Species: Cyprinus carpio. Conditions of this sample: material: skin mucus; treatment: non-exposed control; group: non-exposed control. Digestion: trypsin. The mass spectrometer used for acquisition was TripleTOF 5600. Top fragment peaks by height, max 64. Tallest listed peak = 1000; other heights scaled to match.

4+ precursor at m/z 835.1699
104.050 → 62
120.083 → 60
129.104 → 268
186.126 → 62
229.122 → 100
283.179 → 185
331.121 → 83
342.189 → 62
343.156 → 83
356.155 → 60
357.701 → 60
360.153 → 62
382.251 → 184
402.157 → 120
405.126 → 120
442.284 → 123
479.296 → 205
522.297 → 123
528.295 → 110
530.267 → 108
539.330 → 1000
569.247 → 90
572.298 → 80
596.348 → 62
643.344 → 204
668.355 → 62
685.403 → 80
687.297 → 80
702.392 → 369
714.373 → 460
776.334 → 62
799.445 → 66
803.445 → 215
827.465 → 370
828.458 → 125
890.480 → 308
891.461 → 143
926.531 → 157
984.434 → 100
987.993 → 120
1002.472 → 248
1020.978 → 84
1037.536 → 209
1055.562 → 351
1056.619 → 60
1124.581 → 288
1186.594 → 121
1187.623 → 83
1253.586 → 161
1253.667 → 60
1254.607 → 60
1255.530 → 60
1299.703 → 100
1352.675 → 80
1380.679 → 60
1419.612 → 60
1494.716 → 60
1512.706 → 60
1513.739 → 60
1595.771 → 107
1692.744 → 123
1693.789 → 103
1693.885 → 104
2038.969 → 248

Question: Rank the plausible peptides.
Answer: ALKSGDAAIVEMIPGKPM[+15.9949]C[+57.0215]VESFSTYPPLGR
P(correct): 98%

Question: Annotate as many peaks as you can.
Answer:
immonium M	104.050
immonium F	120.083
b4-H2O	382.251
PM[+15.9949]C[+57.0215] internal	405.126
y4	442.284
y5-NH3	522.297
b11^2	528.295
y5	539.330
b6	572.298
b7	643.344
PGKPM[+15.9949]C[+57.0215] internal	687.297
y6	702.392
b8	714.373
y7	803.445
b9	827.465
y8	890.480
b10	926.531
y9	1037.536
b11	1055.562
y10	1124.581
b12	1186.594
b13	1299.703
y12	1352.675
y13-H2O	1494.716
y13	1512.706
y18	2038.969

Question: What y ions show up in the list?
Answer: y4, y5, y6, y7, y8, y9, y10, y12, y13 and y18.

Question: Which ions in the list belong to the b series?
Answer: b6, b7, b8, b9, b10, b11, b12 and b13.

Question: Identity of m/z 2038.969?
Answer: At m/z 2038.969: y18, corresponding to the last 18 residues (PGKPMCVESFSTYPPLGR), charge 1+.

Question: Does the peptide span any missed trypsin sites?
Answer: 1, after K3.